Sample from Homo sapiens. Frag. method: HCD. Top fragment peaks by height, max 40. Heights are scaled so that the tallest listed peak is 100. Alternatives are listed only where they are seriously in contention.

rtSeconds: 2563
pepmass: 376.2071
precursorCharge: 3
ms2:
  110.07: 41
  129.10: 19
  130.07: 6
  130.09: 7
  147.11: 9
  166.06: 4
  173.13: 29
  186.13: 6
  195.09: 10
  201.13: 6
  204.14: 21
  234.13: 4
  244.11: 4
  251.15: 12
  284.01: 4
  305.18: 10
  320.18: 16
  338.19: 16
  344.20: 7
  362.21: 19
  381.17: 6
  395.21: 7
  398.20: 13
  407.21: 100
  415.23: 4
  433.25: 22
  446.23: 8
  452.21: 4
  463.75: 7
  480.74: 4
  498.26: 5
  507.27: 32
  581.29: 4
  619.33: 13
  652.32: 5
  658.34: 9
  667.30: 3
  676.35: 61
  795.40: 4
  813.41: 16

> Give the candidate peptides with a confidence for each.
LSLHGWAGTGK - confident, 99%

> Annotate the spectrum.
y1 at 147.11 | y2 at 204.14 | y3 at 305.18 | y4 at 362.21 | y5 at 433.25 | y6 at 619.33 | y7 at 676.35 | y8 at 813.41 | y8^2 at 407.21 | y9^2 at 463.75 | y10^2 at 507.27 | b2 at 201.13 | y1-H2O at 129.10 | y1-NH3 at 130.09 | y2-H2O at 186.13 | y4-H2O at 344.20 | y5-H2O at 415.23 | y7-H2O at 658.34 | y8-H2O at 795.40 | y8-H2O^2 at 398.20 | y10-H2O^2 at 498.26 | a2 at 173.13 | internal-HG at 195.09 | internal-GW at 244.11 | internal-LH at 251.15 | internal-SLH-H2O at 320.18 | internal-SLH at 338.19 | internal-HGW at 381.17 | internal-SLHG at 395.21 | internal-HGWA at 452.21 | immonium H at 110.07